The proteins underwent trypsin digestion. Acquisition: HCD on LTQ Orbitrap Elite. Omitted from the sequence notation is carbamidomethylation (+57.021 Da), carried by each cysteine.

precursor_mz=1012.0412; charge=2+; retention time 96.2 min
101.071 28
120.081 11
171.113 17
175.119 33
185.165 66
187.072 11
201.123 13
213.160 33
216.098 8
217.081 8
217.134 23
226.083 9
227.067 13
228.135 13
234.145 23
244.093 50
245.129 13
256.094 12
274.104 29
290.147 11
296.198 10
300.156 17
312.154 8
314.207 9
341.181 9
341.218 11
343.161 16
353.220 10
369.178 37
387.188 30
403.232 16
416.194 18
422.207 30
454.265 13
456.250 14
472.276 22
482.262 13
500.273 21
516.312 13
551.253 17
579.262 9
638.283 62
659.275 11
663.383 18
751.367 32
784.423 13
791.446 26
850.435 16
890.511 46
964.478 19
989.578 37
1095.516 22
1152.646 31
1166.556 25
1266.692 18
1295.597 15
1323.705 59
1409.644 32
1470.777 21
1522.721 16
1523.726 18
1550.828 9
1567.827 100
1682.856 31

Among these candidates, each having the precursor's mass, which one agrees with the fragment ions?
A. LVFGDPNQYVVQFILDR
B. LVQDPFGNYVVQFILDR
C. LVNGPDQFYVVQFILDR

B; LVQDPFGNYVVQFILDR. The b and y ions that match come to 10 for A, 18 for B and 10 for C.

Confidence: 90%
Labelled peaks:
175.119,y1
290.147,y2
403.232,y3
516.312,y4
663.383,y5
791.446,y6
890.511,y7
989.578,y8
1152.646,y9
1266.692,y10
1323.705,y11
1470.777,y12
1567.827,y13
784.423,y13^2
1682.856,y14
213.160,b2
341.218,b3
456.250,b4
185.165,a2
216.098,QD-CO internal
217.134,PF-CO internal
228.135,VQ internal
244.093,QD internal
245.129,PF internal
343.161,VQD internal
416.194,PFGN internal
101.071,imm(Q)
120.081,imm(F)